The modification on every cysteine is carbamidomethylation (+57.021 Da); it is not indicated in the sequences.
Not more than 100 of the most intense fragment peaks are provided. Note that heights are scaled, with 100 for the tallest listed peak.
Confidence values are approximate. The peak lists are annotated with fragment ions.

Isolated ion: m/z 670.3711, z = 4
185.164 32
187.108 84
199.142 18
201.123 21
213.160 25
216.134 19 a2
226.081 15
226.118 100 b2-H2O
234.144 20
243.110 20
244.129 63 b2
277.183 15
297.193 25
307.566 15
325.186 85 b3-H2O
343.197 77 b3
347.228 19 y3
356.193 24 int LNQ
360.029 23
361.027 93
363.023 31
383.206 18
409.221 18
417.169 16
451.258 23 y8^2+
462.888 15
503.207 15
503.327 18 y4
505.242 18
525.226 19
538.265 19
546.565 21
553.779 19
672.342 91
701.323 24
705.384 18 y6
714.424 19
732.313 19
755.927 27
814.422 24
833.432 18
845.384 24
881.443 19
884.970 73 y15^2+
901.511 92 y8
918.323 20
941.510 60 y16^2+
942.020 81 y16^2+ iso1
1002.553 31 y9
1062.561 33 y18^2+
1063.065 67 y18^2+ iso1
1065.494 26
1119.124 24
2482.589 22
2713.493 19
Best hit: [+43.0058]-LSVVLNQLCVLHEKTPVSDRVTK [very strong]
Calculated mass: 2677.4585 Da
From protein: Albumin (ALB, P02768)
Location: 477-499
Taxon: Homo sapiens
Order not fixed by the main ion series: L1-S2, V4-L5, N6-Q7, C9-K14, P16-V17, S18-D19, V21-K23

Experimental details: The sample derives from Homo sapiens. Experimental condition: material: lung tissue; clinical group: adjacent non-tumor lung; method: label-free LC-MS/MS, Q Exactive, basic reversed-phase fractionation; fraction: bRPLC fraction 01. Tandem mass spectra were obtained by HCD.